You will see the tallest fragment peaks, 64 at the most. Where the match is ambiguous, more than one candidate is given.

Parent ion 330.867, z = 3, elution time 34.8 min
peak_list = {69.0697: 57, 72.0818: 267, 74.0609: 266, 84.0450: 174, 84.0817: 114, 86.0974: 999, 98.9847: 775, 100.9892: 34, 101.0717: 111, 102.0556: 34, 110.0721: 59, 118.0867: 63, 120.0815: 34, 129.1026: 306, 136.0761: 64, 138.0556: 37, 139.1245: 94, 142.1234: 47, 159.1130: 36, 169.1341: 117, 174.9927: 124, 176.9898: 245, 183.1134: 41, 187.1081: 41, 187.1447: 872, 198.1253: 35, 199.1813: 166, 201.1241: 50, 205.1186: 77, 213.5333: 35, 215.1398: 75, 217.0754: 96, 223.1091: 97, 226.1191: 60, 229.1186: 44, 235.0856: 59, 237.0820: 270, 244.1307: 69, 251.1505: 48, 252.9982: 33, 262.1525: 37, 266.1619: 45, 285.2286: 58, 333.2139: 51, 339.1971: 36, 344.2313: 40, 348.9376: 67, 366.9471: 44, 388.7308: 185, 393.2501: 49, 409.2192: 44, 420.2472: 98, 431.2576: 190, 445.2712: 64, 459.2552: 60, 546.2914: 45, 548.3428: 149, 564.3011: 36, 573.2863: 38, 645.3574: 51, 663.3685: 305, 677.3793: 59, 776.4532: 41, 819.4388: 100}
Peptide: TIIDKSKSV
ID confidence: 99%
Modifications: none
Formula: C43H79N11O15
Theoretical neutral mass: 989.5757 Da
Matched intensity: 50%
Cleavages seen: 8 of 8
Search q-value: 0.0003
Protein: Hydroxymethylglutaryl-CoA synthase, cytoplasmic (HMGCS1, Q01581)
Measured neutral mass: 989.579 Da
Residues the ladder does not order: none
Annotated peaks: 86.0974 imm. L/I | 187.1447 a2 | 663.3685 y6 | 72.0818 imm. V | 74.0609 a1 | 388.7308 y7²⁺ | 548.3428 y5 | 84.0817 imm. K-NH3 | 420.2472 y4 | 205.1186 y2 | 215.1398 b2 | 244.1307 int. DK | 445.2712 y8²⁺ | 118.0867 y1 | 459.2552 int. DKSK | 645.3574 y6-H2O | 333.2139 y3 | 201.1241 int. ID-CO | 266.1619 y5-NH3²⁺ | 229.1186 int. ID | 776.4532 y7 | 187.1081 y2-H2O | 344.2313 int. KSK

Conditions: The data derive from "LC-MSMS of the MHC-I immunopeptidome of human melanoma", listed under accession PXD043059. Material from Homo sapiens was analysed. The sample: extract: MHC class I immunoprecipitated peptides. Sample preparation did not include digestion with a protease. Instrument = orbitrap.